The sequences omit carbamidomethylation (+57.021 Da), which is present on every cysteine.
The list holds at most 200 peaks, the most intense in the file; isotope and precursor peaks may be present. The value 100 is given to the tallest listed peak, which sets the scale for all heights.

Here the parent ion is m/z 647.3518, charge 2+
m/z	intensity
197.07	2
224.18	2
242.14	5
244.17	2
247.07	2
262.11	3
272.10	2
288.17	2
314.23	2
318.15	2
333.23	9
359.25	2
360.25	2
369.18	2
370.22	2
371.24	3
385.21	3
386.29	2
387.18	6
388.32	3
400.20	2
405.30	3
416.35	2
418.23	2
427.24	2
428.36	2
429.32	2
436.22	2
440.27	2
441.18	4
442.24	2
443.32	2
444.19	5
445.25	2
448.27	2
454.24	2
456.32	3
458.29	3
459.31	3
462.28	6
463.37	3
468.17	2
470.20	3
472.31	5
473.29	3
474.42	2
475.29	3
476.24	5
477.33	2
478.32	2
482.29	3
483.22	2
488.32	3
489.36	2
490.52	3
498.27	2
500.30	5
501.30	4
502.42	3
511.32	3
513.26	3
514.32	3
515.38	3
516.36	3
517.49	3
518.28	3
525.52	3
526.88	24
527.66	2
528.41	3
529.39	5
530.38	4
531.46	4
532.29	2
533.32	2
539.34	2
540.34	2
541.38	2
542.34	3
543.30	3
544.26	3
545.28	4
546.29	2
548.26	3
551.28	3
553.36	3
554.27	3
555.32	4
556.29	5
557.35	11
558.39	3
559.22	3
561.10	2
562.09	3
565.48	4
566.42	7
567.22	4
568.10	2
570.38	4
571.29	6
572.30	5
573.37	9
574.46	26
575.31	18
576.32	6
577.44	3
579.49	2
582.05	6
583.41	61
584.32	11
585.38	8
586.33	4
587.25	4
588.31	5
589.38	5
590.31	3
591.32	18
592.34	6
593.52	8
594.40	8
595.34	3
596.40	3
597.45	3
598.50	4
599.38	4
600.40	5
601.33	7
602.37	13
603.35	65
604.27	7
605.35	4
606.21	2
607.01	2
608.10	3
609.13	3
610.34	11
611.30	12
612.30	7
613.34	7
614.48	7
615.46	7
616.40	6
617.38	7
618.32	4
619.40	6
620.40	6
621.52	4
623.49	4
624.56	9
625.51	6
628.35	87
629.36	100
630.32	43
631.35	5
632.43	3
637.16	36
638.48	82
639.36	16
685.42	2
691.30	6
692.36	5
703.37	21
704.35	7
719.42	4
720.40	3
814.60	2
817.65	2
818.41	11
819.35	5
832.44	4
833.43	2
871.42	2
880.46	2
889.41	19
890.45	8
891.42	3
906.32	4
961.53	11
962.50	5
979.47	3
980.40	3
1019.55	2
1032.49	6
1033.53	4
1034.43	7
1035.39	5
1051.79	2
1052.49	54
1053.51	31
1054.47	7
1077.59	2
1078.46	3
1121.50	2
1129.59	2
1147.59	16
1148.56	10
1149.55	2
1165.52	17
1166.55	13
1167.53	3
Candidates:
1. KIYADKLEADK 99%
Modifications: none
Formula: C58H96N14O19
Theoretical neutral mass: 1292.6976 Da
Precursor mass error: -6.6 ppm
Explained intensity: 38%
Bond coverage: 10 of 10
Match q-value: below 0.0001
Stretches of unproven order: none
Matched peaks: 242.14 (b2), 262.11 (y2), 333.23 (y3), 387.18 (b3-18), 405.30 (b3), 448.27 (a4), 458.29 (b4-18), 462.28 (y4), 476.24 (b4), 477.33 (b4 iso1), 526.88 (y9(2+)), 557.35 (y5-18), 558.39 (y5-18 iso1), 573.37 (b5-18), 574.46 (b10(2+) or y10-18(2+)), 575.31 (y5), 576.32 (y5 iso1), 583.41 (y10(2+)), 591.32 (b5), 592.34 (b5 iso1), 638.48 (p-18(2+)), 685.42 (y6-18), 703.37 (y6), 704.35 (y6 iso1), 719.42 (b6), 818.41 (y7), 819.35 (y7 iso1), 832.44 (b7), 833.43 (b7 iso1), 871.42 (y8-18), 889.41 (y8), 890.45 (y8 iso1), 961.53 (b8), 962.50 (b8 iso1), 1032.49 (b9), 1033.53 (b9 iso1), 1052.49 (y9), 1053.51 (y9 iso1), 1147.59 (b10), 1165.52 (y10), 1166.55 (y10 iso1)

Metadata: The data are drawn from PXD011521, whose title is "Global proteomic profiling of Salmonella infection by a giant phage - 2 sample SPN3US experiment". Cleaved with trypsin. For these measurements the instrument was LTQ Orbitrap Velos. Fragment masses are of low resolution, good to about 0.5 m/z.